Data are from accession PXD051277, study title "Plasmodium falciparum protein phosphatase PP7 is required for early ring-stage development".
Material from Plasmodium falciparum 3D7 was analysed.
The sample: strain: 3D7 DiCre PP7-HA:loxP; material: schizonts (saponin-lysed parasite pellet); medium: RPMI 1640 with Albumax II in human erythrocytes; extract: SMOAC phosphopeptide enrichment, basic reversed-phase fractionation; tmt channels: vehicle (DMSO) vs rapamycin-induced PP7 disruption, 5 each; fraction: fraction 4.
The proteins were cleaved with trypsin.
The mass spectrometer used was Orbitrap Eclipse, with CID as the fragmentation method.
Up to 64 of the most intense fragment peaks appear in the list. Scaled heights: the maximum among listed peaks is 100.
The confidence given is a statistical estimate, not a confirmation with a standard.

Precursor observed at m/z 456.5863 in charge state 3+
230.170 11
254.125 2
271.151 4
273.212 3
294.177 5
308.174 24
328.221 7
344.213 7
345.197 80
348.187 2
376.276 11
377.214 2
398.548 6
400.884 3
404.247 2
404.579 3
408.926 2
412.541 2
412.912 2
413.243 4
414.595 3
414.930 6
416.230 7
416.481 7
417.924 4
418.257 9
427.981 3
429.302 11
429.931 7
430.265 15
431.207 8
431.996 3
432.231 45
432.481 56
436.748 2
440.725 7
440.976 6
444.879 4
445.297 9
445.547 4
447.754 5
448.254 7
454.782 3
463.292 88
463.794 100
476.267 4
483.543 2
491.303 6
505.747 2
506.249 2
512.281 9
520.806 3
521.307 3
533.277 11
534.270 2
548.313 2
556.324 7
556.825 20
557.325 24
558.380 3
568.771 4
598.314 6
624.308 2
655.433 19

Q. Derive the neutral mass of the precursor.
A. 1366.737 Da, found by subtracting 1.00728 from the m/z and multiplying the difference by 3.

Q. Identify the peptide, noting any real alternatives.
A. (tmt)-DNRPLS(ph)K(tmt), probability 0.99

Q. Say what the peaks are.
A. 376.276 y1 +K(tmt); 512.281 y6^2; 345.197 b1 +(tmt)-D; 308.174 b3^2 +NR; 413.243 b5^2 +PL; 445.297 y2-98; 558.380 y3-98; 655.433 y4-98; 328.221 y4-98^2; 463.292 y6-98^2; 598.314 b3-17; 348.187 b4-17^2; 447.754 b6-98^2; 230.170 tag ion; 463.794 y6-98^2 M+1

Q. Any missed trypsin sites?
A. None present.